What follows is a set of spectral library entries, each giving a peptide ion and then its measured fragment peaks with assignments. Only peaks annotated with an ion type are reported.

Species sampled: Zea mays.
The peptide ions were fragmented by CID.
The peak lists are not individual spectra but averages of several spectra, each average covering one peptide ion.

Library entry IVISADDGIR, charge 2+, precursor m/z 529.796
BEGIN PEAKS
185.160   2 a2
213.156   4 b2
326.234   3 b3
328.192   1 y3-NH3
345.218   13 y3
413.263   1 b4
443.218   2 y4-NH3
460.243   13 y4
464.247   1 y9-H2O 2+
520.777   2 precursor-H2O 2+
575.271   11 y5
646.306   19 y6
715.332   4 y7-H2O
733.338   91 y7
828.411   4 y8-H2O
829.400   2 y8-NH3
830.393   2 y8-NH3 iso1
846.419   100 y8
927.476   3 y9-H2O
945.487   16 y9
END PEAKS
Match confidence: 99%

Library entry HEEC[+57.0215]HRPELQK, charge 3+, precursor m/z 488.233
BEGIN PEAKS
227.101   11 PE internal
239.109   15 a2
258.138   36 y2-NH3
388.248   12 y3
396.148   12 b3
482.553   13 precursor-NH3 3+
529.696   11 b8-NH3 2+
538.214   76 b8 2+
590.271   13 y9-NH3 2+
594.754   100 b9 2+
598.787   33 y9 2+
614.343   28 y5
649.785   11 b10-H2O 2+
650.277   23 b10-NH3 2+
654.797   45 y10-NH3 2+
658.783   67 b10 2+
663.304   96 y10 2+
693.225   11 b5
753.416   16 y6-NH3
770.445   10 y6
849.323   16 b6
1050.492   11 y8-NH3
1188.506   12 b9
END PEAKS
Match confidence: 99%

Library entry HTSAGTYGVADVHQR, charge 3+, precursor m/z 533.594
BEGIN PEAKS
239.112   13 b2
423.199   4 y3-NH3
440.229   39 y3
454.197   16 b5
527.587   6 precursor-H2O 3+
537.232   38 b6-H2O
539.294   28 y4
555.242   42 b6
654.321   61 y5
700.292   10 b7-H2O
718.303   5 b7
722.340   3 y14-H2O 2+
722.839   5 y14-NH3 2+
725.356   100 y6
747.329   9 a8
757.312   17 b8-H2O
775.323   65 b8
824.429   20 y7
864.412   3 y8-NH3
874.390   10 b9
881.443   50 y8
1044.502   10 y9
1060.458   8 b11
END PEAKS
Match confidence: 99%

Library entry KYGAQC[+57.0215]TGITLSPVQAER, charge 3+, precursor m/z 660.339
BEGIN PEAKS
350.187   12 y6 2+
375.188   4 y3
393.704   6 y7 2+
503.249   13 y4
532.250   10 b10-NH3 2+
540.749   18 b10 2+
588.288   10 b11-H2O 2+
602.321   8 y5
654.326   6 precursor-H2O 3+
699.367   100 y6
708.309   3 b6
786.401   73 y7
809.352   5 b7
866.367   21 b8
899.484   20 y8
979.453   22 b9
1000.528   13 y9
1062.494   14 b10-H2O
1080.504   14 b10
1113.617   7 y10
1170.627   3 y11
1280.611   5 b12
END PEAKS
Match confidence: 99%